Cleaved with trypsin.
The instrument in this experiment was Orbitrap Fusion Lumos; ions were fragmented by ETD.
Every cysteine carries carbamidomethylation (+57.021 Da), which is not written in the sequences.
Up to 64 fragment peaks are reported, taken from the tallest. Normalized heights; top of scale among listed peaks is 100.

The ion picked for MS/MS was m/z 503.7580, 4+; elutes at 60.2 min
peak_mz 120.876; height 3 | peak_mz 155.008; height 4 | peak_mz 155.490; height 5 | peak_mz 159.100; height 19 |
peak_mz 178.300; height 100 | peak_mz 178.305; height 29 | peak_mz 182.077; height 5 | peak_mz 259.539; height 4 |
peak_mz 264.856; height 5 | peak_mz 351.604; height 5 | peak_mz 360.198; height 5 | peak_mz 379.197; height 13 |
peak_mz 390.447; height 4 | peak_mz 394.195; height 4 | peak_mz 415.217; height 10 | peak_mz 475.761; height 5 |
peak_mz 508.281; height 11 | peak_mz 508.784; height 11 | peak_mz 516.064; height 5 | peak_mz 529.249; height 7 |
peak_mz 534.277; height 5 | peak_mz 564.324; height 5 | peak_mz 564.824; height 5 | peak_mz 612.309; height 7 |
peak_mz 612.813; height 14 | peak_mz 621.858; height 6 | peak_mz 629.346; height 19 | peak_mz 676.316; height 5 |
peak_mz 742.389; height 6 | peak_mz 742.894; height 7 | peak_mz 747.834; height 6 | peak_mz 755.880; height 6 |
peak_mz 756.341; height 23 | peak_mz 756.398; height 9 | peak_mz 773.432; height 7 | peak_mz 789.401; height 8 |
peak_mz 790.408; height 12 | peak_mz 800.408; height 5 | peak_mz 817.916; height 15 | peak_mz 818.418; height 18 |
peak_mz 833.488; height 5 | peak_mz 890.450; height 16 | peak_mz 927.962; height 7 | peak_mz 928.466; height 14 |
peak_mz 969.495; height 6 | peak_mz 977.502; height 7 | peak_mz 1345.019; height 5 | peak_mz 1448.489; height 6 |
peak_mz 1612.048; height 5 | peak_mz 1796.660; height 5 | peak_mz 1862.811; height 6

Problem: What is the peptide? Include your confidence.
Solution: {"FDVGPKEKPLEEPDAQGR": "secure, 99%"}

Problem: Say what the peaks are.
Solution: 756.341 [z(7)]; 629.346 [c(11) 2+]; 159.100 [z(1)]; 818.418 [z(15) 2+ isotope]; 817.916 [z(15) 2+]; 928.466 [c(17) 2+ isotope]; 379.197 [c(3)]; 790.408 [c(7)]; 508.784 [c(9) 2+ isotope]; 508.281 [c(9) 2+]; 415.217 [z(4)]; 789.401 [z(14) 2+]; 742.894 [c(13) 2+ isotope]; 927.962 [c(17) 2+]; 612.309 [z(11) 2+]; 742.389 [c(13) 2+]; 564.824 [c(10) 2+]; 360.198 [y(3)]

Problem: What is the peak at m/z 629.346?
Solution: Ion: c(11) 2+. m/z: 629.346. Corresponds to the first 11 residues (FDVGPKEKPLE), charge 2+.